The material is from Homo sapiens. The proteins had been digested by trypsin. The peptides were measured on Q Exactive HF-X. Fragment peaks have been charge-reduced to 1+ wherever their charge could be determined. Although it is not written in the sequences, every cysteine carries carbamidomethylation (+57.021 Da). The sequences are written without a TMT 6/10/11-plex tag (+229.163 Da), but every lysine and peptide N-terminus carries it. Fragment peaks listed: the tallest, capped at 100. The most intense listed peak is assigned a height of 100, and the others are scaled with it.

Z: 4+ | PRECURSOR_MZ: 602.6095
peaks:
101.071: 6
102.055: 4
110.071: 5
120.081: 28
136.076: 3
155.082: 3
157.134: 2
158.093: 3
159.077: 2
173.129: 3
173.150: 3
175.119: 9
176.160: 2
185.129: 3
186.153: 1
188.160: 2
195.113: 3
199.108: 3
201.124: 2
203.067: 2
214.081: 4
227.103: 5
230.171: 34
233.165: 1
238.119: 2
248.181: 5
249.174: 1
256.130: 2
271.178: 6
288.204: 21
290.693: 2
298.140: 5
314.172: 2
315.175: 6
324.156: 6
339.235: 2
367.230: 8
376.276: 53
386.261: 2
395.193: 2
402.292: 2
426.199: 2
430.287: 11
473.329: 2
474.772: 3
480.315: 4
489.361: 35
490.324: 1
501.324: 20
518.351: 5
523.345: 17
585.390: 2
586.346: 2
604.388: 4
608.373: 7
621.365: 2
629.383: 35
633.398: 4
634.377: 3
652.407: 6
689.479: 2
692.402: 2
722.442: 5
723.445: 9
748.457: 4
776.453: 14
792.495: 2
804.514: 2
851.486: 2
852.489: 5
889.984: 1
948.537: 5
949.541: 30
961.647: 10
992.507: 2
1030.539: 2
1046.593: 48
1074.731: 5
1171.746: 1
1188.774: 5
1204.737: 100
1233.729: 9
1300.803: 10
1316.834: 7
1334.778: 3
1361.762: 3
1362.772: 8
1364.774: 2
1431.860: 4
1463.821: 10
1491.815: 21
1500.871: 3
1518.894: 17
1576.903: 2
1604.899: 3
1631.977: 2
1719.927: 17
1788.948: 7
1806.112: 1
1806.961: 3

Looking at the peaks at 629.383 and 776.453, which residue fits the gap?
The difference is 147.070, which corresponds to phenylalanine (F), residue mass 147.068.

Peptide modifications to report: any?
Nope.

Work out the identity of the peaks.
376.276 [y1], 629.383 [b4], 489.361 [y2], 230.171 [cleaved tag], 120.081 [F immonium], 501.324 [b3], 1518.894 [y9], 776.453 [b5], 430.287 [b2], 961.647 [y4], 1316.834 [y7], 101.071 [Q immonium], 1188.774 [y6], 1074.731 [y5], 748.457 [a5], 604.388 [y3], 1431.860 [y8], 1500.871 [y9-H2O], 1631.977 [y10], 402.292 [a2], 473.329 [a3], 585.390 [internal-NIK], 1171.746 [y6-NH3]

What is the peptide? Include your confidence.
{"SLAQFISDQNIKDLK": 0.99}

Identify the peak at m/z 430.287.
m/z 430.287, ion b2, the first 2 residues (SL), charge 1+.